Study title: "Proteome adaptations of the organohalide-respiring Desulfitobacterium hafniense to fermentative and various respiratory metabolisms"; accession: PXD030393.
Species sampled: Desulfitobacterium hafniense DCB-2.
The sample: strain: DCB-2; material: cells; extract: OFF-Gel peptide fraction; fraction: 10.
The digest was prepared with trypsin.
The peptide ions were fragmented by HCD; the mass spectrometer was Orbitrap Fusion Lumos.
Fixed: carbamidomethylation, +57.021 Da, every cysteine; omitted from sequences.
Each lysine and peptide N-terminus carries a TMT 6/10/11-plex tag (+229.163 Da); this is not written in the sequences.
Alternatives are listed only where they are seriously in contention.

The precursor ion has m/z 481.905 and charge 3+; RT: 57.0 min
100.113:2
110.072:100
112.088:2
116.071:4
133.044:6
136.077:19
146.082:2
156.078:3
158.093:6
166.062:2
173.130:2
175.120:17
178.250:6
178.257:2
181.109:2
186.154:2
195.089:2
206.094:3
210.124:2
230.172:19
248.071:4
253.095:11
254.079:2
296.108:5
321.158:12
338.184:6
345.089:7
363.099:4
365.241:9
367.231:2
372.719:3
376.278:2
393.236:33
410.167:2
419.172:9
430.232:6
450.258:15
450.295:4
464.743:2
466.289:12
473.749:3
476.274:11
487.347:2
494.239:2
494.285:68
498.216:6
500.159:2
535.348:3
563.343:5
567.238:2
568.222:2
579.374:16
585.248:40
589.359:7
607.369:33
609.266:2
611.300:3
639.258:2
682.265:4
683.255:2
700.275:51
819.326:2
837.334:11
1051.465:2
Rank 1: YTLHDSCYR
Assignment confidence: 99%
Mods: only the fixed ones
Chemical formula: C60[13C]4H95N16[15N]O19S
Bonds covered: 8 of 8
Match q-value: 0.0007
Protein's organism: Desulfitobacterium hafniense
Stretches of unproven order: none
Peak assignments: {"110.072": "imm H", "112.088": "imm R-NH3", "133.044": "imm C(cam)", "136.077": "imm Y", "158.093": "y1-NH3", "175.120": "y1", "230.172": "tag ion", "248.071": "internal SC", "253.095": "internal HD", "321.158": "y2-NH3", "338.184": "y2", "345.089": "internal DSC-H2O", "363.099": "internal DSC", "365.241": "a1", "372.719": "b4²⁺", "393.236": "b1", "410.167": "y6-H2O²⁺", "419.172": "y6²⁺", "430.232": "b5²⁺", "464.743": "b6-H2O²⁺", "466.289": "a2", "473.749": "b6²⁺", "476.274": "b2-H2O", "494.285": "b2", "498.216": "y3", "500.159": "internal HDSC", "567.238": "y4-H2O", "568.222": "y4-NH3", "579.374": "a3", "585.248": "y4", "589.359": "b3-H2O", "607.369": "b3", "682.265": "y5-H2O", "683.255": "y5-NH3", "700.275": "y5", "819.326": "y6-H2O", "837.334": "y6", "1051.465": "y8"}